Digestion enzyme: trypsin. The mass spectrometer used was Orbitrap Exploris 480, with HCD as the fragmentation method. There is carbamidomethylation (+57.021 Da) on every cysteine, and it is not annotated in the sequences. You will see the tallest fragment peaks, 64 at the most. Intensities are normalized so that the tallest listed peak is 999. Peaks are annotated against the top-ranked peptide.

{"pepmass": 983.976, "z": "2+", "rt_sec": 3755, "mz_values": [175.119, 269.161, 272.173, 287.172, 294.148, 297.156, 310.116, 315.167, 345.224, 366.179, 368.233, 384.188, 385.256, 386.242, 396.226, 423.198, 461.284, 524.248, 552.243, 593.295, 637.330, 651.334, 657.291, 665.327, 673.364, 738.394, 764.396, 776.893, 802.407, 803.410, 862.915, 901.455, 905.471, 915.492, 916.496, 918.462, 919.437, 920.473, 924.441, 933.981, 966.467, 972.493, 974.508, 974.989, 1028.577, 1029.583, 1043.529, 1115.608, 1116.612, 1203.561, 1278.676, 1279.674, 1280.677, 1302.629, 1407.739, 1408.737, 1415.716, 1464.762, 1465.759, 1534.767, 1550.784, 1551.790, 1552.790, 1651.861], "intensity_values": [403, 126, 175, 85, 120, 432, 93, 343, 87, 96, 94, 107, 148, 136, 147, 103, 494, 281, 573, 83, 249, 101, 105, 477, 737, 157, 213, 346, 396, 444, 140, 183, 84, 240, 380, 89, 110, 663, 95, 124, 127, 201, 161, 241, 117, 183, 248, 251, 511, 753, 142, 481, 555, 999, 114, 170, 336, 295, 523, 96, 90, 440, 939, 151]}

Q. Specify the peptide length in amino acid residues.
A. Residue count: 17.

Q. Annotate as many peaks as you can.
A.
175.119,y1
272.173,y2
310.116,int(GDH)
366.179,int(DHI)
368.233,y3-NH3
385.256,y3
423.198,int(GDHI)
524.248,a5
552.243,b5
637.330,a6
665.327,b6
738.394,y6
764.396,b7
776.893,y13 2+
862.915,y15 2+
901.455,y7
972.493,y8
1043.529,y9
1203.561,y10
1302.629,y11
1415.716,y12
1534.767,y13-H2O

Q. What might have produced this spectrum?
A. IEGDHIVCAAYSHELPR (99%)
Likely interfering peptide: VGGTVSGQYSLIEPDGTKR, charge 2, m/z 982.51; its peaks: b4 315.167, y4 461.284, y6 673.364, y7 802.407, y8 915.492, y9 1028.577, y10 1115.608, y11 1278.676, y14 1550.784